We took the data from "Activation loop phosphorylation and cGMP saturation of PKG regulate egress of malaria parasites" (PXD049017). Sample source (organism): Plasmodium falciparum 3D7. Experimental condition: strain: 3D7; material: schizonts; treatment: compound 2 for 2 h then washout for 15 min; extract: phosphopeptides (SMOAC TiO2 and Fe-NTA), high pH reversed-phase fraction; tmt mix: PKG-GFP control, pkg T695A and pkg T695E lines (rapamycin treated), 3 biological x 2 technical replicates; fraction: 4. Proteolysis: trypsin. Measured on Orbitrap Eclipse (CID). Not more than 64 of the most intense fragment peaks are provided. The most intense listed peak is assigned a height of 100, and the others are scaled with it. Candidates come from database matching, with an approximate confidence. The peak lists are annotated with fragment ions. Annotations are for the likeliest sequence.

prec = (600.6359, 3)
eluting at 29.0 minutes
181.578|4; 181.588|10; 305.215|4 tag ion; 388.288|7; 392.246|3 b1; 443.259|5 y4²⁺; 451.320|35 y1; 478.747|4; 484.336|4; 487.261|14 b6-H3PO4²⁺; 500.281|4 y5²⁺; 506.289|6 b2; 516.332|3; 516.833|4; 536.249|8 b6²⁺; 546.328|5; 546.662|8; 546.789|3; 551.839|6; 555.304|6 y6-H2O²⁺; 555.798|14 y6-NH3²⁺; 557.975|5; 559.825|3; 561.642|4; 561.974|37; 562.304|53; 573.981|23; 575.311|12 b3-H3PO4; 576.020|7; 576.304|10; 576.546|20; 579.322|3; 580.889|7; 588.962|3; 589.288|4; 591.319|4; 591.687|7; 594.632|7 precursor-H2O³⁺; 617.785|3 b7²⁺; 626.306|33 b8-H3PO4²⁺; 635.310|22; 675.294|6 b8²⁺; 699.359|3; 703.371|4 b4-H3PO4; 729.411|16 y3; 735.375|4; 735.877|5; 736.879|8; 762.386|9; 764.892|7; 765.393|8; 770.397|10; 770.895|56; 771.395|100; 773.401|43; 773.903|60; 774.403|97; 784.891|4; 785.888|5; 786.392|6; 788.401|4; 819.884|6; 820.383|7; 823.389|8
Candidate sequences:
  (tmtpro)-SNS(ph)QNRYDK(tmtpro) | 0.99
Precursor error: -0.1 ppm
Matched intensity: 20%
Cleavages seen: 7 of 8
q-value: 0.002
Taxon: Plasmodium falciparum
Order not fixed by the main ion series: S3-Q4